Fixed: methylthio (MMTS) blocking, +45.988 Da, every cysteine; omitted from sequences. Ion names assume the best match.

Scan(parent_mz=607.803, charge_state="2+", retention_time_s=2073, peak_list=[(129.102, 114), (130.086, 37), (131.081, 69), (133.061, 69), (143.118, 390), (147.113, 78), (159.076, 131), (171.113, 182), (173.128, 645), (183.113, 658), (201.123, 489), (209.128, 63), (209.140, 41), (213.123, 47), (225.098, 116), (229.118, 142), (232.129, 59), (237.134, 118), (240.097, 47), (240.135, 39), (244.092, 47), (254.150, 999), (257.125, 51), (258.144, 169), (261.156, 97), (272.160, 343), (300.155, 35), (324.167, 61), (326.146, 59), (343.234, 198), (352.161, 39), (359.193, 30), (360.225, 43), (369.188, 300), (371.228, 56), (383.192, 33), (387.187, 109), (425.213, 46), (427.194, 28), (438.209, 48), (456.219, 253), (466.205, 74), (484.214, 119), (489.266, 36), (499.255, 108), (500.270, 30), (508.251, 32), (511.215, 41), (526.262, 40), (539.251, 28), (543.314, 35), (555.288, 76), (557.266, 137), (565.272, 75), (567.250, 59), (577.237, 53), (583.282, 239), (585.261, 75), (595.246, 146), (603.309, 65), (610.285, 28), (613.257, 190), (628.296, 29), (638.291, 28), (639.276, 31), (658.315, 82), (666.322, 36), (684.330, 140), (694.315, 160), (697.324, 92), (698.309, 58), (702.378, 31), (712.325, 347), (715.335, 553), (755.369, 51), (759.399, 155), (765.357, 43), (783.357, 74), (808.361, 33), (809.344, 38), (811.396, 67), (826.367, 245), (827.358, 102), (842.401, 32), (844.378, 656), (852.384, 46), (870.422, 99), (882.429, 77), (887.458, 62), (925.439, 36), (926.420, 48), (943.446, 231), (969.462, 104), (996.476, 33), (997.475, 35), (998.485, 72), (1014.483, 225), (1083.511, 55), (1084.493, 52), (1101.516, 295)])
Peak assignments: 133.061 = y1 +N, 232.129 = y2 +V, 369.188 = y3 +H, 456.219 = y4 +S, 557.266 = y5 +T, 658.315 = y6 +T, 715.335 = y7 +G, 844.378 = y8 +E, 943.446 = y9 +V, 1014.483 = y10 +A, 1101.516 = y11 +S, 201.123 = b2 +IS, 272.160 = b3 +A, 371.228 = b4 +V, 500.270 = b5 +E, 352.161 = y3-NH3, 438.209 = y4-H2O, 539.251 = y5-H2O, 697.324 = y7-H2O, 698.309 = y7-NH3, 826.367 = y8-H2O, 827.358 = y8-NH3, 925.439 = y9-H2O, 926.420 = y9-NH3, 996.476 = y10-H2O, 1083.511 = y11-H2O, 1084.493 = y11-NH3, 183.113 = b2-H2O, 254.150 = b3-H2O, 173.128 = a2, 343.234 = a4, 131.081 = internal-SA-CO, 143.118 = internal-AV-CO, 159.076 = internal-SA, 171.113 = internal-AV, 209.140 = internal-HV-CO, 225.098 = internal-SH, 229.118 = internal-VE, 237.134 = internal-HV, 240.135 = internal-SAV-H2O, 258.144 = internal-SAV, 300.155 = internal-AVE, 324.167 = internal-SHV, 326.146 = internal-TSH, 387.187 = internal-SAVE, 425.213 = internal-TSHV, 427.194 = internal-TTSH, 997.475 = y10-H2O iso1
ID: ISAVEGTTSHVN
Confidence: almost certain, 99%
Next best: none in contention
Modified residues: none; Chemical formula: C50H83N15O20; Theoretical neutral mass: 1213.5939 Da; Share of listed intensity explained: 69%; Bonds covered: 11 of 11; Source protein: acetyl-CoA carboxytransferase (AXG93_223s1210, A0A176W7B8); Taxon: Marchantia polymorpha; Precursor neutral mass: 1213.591 Da; Order not fixed by the main ion series: none

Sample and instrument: Origin (species): Marchantia polymorpha. Protein digestion was performed with trypsin. Peptides were fragmented with HCD and the spectra were recorded on Orbitrap Exploris 480.